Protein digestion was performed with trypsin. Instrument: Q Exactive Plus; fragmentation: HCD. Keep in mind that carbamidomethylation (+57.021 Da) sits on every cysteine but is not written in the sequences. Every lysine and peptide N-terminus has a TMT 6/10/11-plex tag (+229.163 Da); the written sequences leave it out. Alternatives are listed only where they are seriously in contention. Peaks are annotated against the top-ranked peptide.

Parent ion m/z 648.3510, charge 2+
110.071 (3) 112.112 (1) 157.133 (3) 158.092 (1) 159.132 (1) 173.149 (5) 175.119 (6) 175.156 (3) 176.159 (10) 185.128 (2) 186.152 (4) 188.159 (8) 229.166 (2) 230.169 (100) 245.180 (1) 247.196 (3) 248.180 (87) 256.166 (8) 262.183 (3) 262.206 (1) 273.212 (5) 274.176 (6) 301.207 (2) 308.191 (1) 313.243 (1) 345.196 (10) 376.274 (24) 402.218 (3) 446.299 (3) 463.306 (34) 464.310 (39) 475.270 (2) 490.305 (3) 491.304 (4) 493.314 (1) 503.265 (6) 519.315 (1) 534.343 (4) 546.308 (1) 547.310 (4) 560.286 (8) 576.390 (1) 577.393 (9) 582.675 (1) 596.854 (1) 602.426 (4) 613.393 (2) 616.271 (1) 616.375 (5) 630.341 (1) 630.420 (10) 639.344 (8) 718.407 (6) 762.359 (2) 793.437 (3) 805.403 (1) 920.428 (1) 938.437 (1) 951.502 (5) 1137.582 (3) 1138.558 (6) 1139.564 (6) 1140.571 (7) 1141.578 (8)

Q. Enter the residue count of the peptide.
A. Residue count: 8.

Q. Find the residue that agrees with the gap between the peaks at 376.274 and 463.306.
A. The separation is 87.032, consistent with serine (S) at residue mass 87.032.

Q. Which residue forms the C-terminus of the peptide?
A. K, that is, lysine.

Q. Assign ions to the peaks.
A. {"376.274": "y1 +K", "463.306": "y2 +S", "534.343": "y3 +A", "793.437": "y5 +GW[Oxidation]", "951.502": "y7 +GT", "345.196": "b1 +D", "402.218": "b2 +G", "503.265": "b3 +T", "560.286": "b4 +G", "762.359": "b5 +W[Oxidation]", "920.428": "b7 +AS", "718.407": "y4-H2O", "475.270": "a3", "639.344": "p-H2O^2", "230.169": "whole tag"}

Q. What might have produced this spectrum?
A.
1) DGTGW[Oxidation]ASK [90%]

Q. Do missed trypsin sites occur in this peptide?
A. Missed sites: 0.

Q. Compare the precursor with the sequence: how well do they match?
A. The theoretical m/z is 648.3534, which gives an error of -3.8 ppm.